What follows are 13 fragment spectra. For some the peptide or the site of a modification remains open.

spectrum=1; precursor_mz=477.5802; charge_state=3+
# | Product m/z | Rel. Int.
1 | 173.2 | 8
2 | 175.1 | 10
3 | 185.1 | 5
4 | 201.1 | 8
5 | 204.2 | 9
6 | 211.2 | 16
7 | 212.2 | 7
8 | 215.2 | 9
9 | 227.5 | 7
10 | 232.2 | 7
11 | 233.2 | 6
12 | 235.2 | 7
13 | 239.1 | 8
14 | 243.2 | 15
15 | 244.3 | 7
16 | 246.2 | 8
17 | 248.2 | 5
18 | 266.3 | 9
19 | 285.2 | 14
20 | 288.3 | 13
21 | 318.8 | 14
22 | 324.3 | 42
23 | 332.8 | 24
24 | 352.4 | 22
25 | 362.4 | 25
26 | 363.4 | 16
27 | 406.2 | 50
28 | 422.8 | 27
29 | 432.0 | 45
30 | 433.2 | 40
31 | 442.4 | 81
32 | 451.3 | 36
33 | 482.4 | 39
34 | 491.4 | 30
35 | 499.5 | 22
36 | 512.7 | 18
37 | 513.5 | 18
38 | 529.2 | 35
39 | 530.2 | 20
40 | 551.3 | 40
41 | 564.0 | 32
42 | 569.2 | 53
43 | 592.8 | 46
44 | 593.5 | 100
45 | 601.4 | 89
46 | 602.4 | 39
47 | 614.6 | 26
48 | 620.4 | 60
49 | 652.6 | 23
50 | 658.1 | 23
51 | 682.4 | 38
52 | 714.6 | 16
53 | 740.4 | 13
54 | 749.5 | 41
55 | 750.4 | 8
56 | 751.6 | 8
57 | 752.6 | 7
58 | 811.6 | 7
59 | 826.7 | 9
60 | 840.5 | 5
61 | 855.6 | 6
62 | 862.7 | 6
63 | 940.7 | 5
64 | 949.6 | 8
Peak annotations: nothing assigned
Sequences that fit: no peptide assigned

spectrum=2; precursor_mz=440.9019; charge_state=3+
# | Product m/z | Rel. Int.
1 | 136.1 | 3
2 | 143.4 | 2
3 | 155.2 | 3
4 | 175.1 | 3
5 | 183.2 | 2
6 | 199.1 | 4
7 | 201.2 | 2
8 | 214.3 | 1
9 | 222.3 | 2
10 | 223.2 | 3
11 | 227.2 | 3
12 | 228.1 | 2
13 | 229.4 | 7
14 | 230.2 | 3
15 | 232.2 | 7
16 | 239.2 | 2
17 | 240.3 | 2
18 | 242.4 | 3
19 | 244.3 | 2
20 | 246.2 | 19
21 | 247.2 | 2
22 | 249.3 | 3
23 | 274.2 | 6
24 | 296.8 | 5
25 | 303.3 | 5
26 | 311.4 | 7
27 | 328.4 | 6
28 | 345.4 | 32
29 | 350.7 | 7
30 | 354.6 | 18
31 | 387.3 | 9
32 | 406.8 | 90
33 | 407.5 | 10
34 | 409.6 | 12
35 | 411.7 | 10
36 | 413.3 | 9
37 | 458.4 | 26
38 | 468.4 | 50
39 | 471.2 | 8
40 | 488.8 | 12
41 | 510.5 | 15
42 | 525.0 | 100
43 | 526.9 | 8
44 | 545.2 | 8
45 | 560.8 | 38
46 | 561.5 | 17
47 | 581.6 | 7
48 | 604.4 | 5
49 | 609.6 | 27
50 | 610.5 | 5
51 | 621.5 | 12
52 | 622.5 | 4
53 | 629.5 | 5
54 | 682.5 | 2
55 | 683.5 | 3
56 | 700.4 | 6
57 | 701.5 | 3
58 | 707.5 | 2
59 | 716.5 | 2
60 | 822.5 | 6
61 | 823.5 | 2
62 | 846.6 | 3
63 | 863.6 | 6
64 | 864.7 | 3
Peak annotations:
ion	m/z
y1	175.1
y2	232.2
y3	345.4
y4	458.4
y5	621.5
b5	629.5
b6	700.4
b7	863.6
immonium Y	136.1
y5+i	622.5
b6+i	701.5
b7+i	864.7
Sequences that fit:
- QKADE(+57.02)AYLIGR	very low
- QKAD(+57.02)EAYLIGR	very low
- (+57.02)-QKADEAYLIGR	very low

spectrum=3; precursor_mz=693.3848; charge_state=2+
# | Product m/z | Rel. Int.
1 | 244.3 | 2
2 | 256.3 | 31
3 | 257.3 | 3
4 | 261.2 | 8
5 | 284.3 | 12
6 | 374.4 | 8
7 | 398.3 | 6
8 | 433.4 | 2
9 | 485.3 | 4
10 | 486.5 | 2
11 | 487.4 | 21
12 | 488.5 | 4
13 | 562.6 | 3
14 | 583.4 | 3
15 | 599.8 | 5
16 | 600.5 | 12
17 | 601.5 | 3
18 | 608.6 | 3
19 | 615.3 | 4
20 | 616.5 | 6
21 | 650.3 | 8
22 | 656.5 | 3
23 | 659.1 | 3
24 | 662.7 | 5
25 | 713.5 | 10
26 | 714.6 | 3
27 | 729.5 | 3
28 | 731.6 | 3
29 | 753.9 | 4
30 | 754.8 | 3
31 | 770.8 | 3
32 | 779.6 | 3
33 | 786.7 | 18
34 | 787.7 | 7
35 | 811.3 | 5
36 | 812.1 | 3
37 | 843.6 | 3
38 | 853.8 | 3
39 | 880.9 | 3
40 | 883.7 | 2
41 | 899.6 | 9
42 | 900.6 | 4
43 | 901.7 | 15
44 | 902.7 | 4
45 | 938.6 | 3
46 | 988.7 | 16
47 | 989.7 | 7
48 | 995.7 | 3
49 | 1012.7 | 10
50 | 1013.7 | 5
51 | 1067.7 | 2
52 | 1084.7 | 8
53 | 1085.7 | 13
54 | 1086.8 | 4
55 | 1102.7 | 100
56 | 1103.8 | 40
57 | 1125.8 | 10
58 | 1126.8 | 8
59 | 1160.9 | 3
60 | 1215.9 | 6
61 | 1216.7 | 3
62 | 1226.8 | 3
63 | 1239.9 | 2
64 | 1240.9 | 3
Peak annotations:
ion	m/z
y2	261.2
y3	374.4
y4	487.4
y5	616.5
y7	786.7
y8	901.7
y9	988.7
y10	1102.7
y11	1215.9
b2	284.3
b3	398.3
b4	485.3
b5	600.5
b6	713.5
b8	899.6
b9	1012.7
b10	1125.8
b11	1239.9
y2-NH3	244.3
y6-NH3	656.5
y8-H2O	883.7
y10-H2O	1084.7
y10-NH3	1085.7
b5-NH3	583.4
b9-NH3	995.7
a2	256.3
y4+i	488.5
b5+i	601.5
b6+i	714.6
y7+i	787.7
b8+i	900.6
y8+i	902.7
y9+i	989.7
b9+i	1013.7
y10-NH3+i	1086.8
y10+i	1103.8
b10+i	1126.8
y11+i	1216.7
Sequences that fit:
- (+57.02)-LLNSDLGELINK	moderate

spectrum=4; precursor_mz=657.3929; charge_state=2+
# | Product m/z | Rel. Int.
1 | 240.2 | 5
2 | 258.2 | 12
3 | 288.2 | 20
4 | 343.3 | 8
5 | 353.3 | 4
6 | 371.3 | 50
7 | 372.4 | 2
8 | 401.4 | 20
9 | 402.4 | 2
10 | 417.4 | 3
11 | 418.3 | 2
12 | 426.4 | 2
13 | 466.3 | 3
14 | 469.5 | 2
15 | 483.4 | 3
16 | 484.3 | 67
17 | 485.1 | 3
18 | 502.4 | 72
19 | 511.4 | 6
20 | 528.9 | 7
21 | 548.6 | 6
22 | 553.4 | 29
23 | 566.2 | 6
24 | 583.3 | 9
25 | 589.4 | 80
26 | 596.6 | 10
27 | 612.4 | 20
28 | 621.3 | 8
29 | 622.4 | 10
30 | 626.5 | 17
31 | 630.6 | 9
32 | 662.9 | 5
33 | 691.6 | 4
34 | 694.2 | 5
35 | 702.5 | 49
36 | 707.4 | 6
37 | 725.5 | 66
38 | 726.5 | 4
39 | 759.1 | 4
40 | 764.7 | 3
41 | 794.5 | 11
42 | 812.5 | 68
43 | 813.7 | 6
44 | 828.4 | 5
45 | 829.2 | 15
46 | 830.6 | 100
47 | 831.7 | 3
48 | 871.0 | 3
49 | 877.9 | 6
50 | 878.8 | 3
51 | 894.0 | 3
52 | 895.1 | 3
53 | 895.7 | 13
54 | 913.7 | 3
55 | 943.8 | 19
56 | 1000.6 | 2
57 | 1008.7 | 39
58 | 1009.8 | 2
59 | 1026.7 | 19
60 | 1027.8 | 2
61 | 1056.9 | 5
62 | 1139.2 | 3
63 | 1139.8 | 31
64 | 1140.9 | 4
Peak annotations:
ion	m/z
y2	288.2
y3	401.4
y4	502.4
y5	589.4
y6	702.5
y7	830.6
y8	943.8
y9	1056.9
y9^2	528.9
b2	258.2
b3	371.3
b4	484.3
b5	612.4
b6	725.5
b7	812.5
b8	913.7
b9	1026.7
b10	1139.8
b2-H2O	240.2
b3-H2O	353.3
b4-H2O	466.3
b6-H2O	707.4
b7-H2O	794.5
b9-H2O	1008.7
a3	343.3
b3+i	372.4
y3+i	402.4
b6+i	726.5
b7+i	813.7
y7+i	831.7
b9+i	1027.8
b10+i	1140.9
Sequences that fit:
- (+27.99)-TQLIQLSTLLR	high
Modifications: formylation on the N-terminus
From protein: TBC1 domain family member 15 (TBC1D15, Q8TC07)

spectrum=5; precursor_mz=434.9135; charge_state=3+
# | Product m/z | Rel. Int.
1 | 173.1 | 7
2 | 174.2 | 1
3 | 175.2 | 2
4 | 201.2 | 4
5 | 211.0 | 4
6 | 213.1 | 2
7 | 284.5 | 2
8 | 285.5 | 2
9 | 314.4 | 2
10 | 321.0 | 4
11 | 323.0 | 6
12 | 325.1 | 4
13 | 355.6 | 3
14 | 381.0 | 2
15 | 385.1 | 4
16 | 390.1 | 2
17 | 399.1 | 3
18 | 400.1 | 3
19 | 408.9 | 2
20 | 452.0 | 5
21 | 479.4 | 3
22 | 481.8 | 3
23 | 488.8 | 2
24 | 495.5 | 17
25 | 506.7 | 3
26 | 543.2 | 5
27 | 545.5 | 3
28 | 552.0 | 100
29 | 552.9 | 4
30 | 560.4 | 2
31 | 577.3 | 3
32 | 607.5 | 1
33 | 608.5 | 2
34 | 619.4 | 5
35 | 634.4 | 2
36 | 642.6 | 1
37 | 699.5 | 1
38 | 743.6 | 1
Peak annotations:
ion	m/z
y7^2	452.0
y8^2	495.5
y9^2	552.0
b2	201.2
a2	173.1
Sequences that fit:
- SLLSNLDE(+57.02)VKK	low
- SLLSNLDEVK(+57.02)K	very low

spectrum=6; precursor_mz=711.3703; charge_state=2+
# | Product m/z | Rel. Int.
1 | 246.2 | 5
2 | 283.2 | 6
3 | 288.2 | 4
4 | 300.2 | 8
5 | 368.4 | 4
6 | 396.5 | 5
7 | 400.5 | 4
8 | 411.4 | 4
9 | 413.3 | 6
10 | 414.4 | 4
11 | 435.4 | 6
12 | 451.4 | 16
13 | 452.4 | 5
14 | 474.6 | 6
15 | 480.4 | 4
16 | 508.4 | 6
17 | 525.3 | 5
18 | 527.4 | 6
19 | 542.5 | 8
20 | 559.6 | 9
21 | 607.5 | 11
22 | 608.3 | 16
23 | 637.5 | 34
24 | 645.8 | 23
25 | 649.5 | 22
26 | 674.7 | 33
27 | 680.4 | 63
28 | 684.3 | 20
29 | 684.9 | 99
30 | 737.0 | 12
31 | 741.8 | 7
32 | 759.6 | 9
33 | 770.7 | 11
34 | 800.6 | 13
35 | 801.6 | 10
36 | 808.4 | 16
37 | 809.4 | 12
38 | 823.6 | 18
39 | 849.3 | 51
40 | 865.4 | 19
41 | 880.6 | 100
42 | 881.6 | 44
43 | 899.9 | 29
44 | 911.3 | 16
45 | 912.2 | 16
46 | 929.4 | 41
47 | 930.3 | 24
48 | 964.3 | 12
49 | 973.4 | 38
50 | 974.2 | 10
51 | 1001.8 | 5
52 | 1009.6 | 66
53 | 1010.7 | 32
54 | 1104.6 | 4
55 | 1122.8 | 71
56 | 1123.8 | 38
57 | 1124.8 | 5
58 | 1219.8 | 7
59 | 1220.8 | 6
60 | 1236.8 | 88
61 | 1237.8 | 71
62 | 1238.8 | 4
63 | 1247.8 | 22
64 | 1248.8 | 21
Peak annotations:
ion	m/z
y2	288.2
y3	451.4
y4	637.5
y5	823.6
y6	880.6
y7	1009.6
y8	1122.8
y9	1236.8
b2	300.2
b4	542.5
b9	1247.8
y8-H2O	1104.6
b2-NH3	283.2
b3-NH3	396.5
b4-NH3	525.3
y3+i	452.4
y6+i	881.6
y7+i	1010.7
y8+i	1123.8
y9+i	1237.8
b9+i	1248.8
Sequences that fit:
- (+57.02)-KNLEGWWYIR	low
- K(+57.02)NLEGWWYIR	very low
From protein: SH3 and PX domain-containing protein 2A (SH3PXD2A, Q5TCZ1)

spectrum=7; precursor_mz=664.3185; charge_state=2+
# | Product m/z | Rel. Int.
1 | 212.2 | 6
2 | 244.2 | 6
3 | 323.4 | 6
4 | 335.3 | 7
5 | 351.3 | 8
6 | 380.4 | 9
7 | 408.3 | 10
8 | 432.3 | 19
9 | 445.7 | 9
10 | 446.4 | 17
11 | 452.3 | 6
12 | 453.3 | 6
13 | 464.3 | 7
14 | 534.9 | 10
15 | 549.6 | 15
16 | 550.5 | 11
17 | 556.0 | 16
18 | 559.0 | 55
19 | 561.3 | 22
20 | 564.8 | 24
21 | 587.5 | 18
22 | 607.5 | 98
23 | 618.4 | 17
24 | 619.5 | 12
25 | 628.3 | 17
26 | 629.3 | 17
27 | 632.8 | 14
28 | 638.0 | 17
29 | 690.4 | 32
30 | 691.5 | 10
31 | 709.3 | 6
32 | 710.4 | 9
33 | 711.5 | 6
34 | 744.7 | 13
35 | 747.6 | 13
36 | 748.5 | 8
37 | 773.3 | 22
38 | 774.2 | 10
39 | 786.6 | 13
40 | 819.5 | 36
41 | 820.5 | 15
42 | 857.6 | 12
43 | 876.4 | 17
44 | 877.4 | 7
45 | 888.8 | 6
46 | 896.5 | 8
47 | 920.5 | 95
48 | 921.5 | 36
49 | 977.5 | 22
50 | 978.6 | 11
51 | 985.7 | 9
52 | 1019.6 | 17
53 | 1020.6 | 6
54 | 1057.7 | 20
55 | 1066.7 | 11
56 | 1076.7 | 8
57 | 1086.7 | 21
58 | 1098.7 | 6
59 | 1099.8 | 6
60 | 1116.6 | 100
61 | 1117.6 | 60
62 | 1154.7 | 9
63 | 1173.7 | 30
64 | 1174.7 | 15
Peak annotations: nothing assigned
Sequences that fit: no peptide assigned

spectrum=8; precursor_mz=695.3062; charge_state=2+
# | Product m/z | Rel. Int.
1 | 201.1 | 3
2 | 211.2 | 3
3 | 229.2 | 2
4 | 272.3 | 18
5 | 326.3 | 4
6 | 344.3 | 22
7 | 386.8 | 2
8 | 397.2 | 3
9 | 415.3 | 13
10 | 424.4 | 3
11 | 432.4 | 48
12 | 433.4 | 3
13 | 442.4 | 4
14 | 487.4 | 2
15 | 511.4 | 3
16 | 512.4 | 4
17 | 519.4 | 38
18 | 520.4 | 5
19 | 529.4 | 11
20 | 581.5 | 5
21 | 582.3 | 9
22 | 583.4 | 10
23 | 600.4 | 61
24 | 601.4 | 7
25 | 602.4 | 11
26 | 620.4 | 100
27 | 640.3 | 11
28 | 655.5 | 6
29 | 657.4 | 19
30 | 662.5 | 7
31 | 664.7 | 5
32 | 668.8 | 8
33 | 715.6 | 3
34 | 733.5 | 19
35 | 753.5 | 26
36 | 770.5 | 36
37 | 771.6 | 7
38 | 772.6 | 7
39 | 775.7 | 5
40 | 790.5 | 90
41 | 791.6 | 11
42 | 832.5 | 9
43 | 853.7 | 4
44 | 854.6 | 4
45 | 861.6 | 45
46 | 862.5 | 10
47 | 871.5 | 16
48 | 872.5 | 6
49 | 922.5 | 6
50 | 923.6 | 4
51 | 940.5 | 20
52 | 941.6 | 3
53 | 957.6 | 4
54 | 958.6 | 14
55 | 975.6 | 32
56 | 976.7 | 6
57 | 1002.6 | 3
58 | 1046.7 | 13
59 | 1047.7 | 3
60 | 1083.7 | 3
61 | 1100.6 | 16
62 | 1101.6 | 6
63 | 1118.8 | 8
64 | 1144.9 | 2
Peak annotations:
ion	m/z
y2	272.3
y3	432.4
y4	519.4
y5	620.4
y6	733.5
y7	790.5
y8	861.6
y9	975.6
y10	1046.7
y11^2	581.5
b2	229.2
b3	344.3
b4	415.3
b5	529.4
b6	600.4
b7	657.4
b8	770.5
b9	871.5
b10	958.6
y5-H2O	602.4
y6-H2O	715.6
y7-H2O	772.6
y9-H2O	957.6
b2-H2O	211.2
b3-H2O	326.3
b5-H2O	511.4
b5-NH3	512.4
b6-H2O	582.3
b6-NH3	583.4
b7-NH3	640.3
b8-NH3	753.5
b9-H2O	853.7
b10-H2O	940.5
b11-H2O	1100.6
a2	201.1
y3+i	433.4
y4+i	520.4
b6+i	601.4
b8+i	771.6
y7+i	791.6
y8+i	862.5
b9+i	872.5
y9+i	976.7
y10+i	1047.7
Sequences that fit:
- (+42.01)-DADANAGLTSC(+57.02)PR	moderate

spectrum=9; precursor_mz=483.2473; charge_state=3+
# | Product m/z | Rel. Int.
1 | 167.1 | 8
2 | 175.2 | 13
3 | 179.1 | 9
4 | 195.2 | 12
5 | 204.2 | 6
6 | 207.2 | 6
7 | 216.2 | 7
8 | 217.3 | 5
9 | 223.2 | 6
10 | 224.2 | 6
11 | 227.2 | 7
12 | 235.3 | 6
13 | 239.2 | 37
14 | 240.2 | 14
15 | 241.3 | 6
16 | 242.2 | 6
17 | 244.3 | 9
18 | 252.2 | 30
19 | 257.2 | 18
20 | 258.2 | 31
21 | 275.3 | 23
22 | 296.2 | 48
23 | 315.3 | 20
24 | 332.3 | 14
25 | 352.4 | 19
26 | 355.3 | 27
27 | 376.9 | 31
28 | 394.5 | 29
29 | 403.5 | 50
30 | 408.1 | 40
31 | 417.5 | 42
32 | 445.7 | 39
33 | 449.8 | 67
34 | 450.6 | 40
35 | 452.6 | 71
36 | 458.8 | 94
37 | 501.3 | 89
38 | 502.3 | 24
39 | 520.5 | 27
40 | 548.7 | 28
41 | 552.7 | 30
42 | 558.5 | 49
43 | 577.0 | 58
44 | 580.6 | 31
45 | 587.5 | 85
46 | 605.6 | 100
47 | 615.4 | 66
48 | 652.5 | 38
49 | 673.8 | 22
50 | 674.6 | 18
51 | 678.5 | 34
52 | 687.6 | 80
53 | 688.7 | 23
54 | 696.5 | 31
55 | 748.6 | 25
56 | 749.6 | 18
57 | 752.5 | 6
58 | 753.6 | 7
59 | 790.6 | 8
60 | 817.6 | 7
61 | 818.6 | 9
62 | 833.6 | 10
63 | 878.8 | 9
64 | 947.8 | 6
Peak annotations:
ion	m/z
y2	275.3
y4	501.3
y5	615.4
y6	752.5
y6^2	376.9
y9^2	520.5
y10^2	577.0
y11^2	673.8
y11^3	449.8
b2	296.2
b6	696.5
b7	833.6
b7^2	417.5
b8	947.8
b10^2	587.5
y2-H2O	257.2
y4+i	502.3
Sequences that fit:
- TH(+57.02)LSLSHNPEQK	low
- THLSLSH(+57.02)NPEQK	very low
- (+57.02)-THLSLSHNPEQK	very low

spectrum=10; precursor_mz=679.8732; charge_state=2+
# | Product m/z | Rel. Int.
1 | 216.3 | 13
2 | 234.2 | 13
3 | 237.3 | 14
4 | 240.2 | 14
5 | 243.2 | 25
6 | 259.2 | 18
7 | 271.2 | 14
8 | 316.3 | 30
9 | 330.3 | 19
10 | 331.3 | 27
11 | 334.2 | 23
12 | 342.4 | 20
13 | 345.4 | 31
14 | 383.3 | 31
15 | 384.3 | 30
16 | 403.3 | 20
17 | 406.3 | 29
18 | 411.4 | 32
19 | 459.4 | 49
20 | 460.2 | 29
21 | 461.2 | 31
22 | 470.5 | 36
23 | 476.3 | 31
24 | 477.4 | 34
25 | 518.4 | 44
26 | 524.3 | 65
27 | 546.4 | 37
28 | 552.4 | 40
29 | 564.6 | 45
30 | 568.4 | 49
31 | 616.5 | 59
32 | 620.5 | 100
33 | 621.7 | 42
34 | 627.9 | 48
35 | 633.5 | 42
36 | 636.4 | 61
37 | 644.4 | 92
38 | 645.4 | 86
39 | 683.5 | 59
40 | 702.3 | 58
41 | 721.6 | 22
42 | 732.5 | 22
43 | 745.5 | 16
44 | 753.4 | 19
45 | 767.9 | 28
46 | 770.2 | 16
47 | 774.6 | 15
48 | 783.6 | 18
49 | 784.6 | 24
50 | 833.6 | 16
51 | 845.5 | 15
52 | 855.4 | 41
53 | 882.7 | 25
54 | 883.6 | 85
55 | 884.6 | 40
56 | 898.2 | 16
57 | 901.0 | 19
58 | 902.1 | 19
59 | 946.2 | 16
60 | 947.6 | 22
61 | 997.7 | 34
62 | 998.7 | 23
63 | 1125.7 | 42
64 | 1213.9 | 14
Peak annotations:
ion	m/z
y2	234.2
y4	476.3
y10^2	552.4
b5	568.4
b6	683.5
b6^2	342.4
b7	784.6
b8	883.6
b9	997.7
b10	1125.7
y2-H2O	216.3
b8+i	884.6
b9+i	998.7
Sequences that fit:
- RVQALN(+0.98)TVNQSK	high
Modifications: deamidation on N6
From protein: SH3 and PX domain-containing protein 2A (SH3PXD2A, Q5TCZ1)

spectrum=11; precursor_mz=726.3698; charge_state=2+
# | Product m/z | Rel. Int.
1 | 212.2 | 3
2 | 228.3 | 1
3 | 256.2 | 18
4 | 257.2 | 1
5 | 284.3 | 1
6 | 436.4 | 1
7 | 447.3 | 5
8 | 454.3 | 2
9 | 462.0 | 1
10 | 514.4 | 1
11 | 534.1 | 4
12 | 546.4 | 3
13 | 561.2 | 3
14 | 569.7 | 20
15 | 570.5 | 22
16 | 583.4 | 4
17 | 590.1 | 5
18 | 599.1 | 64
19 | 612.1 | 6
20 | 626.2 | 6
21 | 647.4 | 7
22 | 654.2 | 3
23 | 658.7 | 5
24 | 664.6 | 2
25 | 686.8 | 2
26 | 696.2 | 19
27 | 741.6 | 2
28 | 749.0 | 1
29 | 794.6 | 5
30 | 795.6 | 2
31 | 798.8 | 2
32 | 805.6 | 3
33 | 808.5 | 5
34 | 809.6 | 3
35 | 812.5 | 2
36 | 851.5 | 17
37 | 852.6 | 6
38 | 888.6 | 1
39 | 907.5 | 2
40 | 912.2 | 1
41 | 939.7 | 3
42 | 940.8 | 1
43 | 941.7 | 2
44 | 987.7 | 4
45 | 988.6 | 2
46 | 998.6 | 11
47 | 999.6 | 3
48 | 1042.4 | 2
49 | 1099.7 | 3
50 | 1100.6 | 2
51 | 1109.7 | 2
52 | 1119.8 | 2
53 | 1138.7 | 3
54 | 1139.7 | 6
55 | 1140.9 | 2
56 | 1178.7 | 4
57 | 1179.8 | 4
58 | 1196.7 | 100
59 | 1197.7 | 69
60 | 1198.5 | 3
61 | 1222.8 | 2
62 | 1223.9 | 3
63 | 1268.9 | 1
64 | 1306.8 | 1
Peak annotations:
ion	m/z
y3	447.3
y4	546.4
y5	647.4
y6	794.6
y7	851.5
y8	998.6
y9	1099.7
y10	1196.7
y10^2	599.1
b2	256.2
b4	454.3
b7	805.6
y10-H2O	1178.7
y11-H2O	1306.8
b5-H2O	583.4
b8-H2O	888.6
b9-H2O	987.7
a2	228.3
y6+i	795.6
y7+i	852.6
y8+i	999.6
y9+i	1100.6
y10-H2O+i	1179.8
y10+i	1197.7
Sequences that fit:
- (+26.02)-TQPTFGFTVNWK	moderate

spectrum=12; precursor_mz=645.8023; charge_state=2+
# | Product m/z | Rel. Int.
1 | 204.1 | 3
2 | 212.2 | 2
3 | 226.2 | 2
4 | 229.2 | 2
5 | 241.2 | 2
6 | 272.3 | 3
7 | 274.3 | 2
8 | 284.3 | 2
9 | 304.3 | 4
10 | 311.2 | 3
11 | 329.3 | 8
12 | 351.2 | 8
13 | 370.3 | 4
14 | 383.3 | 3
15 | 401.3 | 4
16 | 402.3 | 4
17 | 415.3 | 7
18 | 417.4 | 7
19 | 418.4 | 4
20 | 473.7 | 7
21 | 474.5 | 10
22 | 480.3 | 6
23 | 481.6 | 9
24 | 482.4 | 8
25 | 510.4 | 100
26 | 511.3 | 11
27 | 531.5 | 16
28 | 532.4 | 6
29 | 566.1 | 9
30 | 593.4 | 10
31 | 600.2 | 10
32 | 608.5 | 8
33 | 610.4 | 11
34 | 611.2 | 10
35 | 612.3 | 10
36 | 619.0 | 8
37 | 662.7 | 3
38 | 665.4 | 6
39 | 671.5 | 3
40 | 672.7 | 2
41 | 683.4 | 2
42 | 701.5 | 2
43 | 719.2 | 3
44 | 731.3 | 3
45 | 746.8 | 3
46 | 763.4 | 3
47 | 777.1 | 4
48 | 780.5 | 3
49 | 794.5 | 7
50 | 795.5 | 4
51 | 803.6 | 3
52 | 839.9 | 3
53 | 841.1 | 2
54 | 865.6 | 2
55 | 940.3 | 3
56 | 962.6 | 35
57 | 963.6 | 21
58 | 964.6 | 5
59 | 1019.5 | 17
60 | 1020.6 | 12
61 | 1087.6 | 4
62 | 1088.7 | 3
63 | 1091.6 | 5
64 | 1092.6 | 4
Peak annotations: nothing assigned
Sequences that fit: unassigned

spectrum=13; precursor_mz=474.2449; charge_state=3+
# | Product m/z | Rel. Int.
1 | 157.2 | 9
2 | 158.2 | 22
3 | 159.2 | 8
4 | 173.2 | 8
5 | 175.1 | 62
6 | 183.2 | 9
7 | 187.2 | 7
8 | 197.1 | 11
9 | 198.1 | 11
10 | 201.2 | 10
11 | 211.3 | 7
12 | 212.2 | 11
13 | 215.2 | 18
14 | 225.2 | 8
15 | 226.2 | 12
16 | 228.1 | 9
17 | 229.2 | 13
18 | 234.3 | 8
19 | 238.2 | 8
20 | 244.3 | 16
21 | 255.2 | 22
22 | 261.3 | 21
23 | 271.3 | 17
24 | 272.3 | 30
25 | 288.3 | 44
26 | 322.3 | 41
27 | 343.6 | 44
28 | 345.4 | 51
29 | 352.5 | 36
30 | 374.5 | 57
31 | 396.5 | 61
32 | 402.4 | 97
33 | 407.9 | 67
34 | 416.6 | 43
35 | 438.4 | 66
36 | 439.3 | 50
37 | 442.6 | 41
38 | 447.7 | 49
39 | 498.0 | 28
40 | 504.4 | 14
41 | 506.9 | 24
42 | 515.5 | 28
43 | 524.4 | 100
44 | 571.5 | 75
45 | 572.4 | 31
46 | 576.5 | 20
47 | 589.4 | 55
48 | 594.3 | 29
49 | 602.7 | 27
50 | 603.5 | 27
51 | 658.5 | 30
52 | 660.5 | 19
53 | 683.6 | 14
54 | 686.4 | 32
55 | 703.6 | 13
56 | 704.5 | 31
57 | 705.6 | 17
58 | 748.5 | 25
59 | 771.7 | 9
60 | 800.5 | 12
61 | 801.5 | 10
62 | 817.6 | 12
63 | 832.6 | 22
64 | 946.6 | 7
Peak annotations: nothing assigned
Sequences that fit: unknown

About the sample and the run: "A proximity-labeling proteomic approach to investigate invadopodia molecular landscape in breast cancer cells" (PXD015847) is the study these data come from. The sample was prepared from Homo sapiens. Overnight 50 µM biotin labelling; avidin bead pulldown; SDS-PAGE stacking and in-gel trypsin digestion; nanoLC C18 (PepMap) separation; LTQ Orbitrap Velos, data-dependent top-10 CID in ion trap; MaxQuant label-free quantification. Proteins were digested with trypsin. Spectra from LTQ Orbitrap Velos. Expect fragment mass errors of up to 0.5 m/z.